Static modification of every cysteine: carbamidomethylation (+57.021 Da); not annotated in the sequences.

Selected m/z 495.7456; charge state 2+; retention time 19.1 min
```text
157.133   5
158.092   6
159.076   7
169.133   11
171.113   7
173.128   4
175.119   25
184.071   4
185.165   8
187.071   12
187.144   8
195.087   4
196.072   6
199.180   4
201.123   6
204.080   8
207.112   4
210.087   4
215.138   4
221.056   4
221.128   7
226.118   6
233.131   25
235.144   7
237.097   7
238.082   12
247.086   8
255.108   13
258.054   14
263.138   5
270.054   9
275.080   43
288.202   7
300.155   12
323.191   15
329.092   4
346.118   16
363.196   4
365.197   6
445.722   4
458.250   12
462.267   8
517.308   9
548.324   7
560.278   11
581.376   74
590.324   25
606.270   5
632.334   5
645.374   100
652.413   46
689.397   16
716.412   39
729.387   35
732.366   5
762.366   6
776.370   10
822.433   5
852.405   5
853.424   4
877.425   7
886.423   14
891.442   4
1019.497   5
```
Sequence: NCAPLM[+15.9949]LR
Assignment confidence: 0.70
Other candidates: NCAPIM[+15.9949]LR (0.30)
These differ only by I and L, which have the same mass.
Identified fragments (top candidate):
158.09 y1-17
175.12 y1
247.09 a2
258.05 b2-17
275.08 b2
288.20 y2
323.19 y5^2
329.09 b3-17
346.12 b3
548.32 y4
581.38 y5-64
645.37 y5
652.41 y6-64
716.41 y6

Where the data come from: Organism: Nicotiana benthamiana. enzyme=trypsin. Note that the data were acquired on Q Exactive with HCD fragmentation.